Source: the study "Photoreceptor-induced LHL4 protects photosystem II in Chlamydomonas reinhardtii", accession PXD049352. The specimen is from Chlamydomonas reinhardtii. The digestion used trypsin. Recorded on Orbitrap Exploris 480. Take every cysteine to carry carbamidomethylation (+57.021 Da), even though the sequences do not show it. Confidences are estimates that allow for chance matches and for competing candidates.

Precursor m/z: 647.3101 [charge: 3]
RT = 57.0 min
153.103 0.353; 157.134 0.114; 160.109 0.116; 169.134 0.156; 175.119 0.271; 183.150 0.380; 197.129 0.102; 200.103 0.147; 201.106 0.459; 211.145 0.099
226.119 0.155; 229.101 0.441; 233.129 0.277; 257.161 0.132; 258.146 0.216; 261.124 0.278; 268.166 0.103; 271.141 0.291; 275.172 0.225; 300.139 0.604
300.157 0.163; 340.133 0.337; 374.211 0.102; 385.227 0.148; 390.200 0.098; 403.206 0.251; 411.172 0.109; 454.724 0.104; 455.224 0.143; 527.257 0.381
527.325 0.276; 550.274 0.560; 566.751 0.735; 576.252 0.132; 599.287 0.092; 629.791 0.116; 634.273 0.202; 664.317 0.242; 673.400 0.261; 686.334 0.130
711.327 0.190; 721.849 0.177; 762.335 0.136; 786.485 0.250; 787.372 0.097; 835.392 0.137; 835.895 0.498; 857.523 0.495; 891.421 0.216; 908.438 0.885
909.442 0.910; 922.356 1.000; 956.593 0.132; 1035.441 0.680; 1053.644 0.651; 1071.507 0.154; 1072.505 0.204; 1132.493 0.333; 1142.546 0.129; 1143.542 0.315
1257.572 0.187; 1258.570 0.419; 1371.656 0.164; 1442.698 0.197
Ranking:
1. AAQPMAIDAYPFHHDQK (0.99)
PTMs: none
Mass error: +2.0 ppm
Backbone bonds with an ion: 9 of 16
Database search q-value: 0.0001
Neutral mass: 1938.908 Da
Ions assigned:
- y(2), 275.172
- y(3), 390.200
- y(4), 527.257
- y(5), 664.317
- y(7), 908.438
- y(7)++, 454.724
- y(8), 1071.507
- y(9), 1142.546
- y(10), 1257.572
- y(14)++, 835.392
- b(3), 271.141
- y(2)-H2O, 257.161
- y(2)-NH3, 258.146
- y(7)-NH3, 891.421
- PMA internal, 300.139
- AID internal, 300.157
- PMAIDA internal, 599.287
- PFHHD internal, 634.273
- PFHHDQ internal, 762.335
- y(7) iso1, 909.442
- y(8) iso1, 1072.505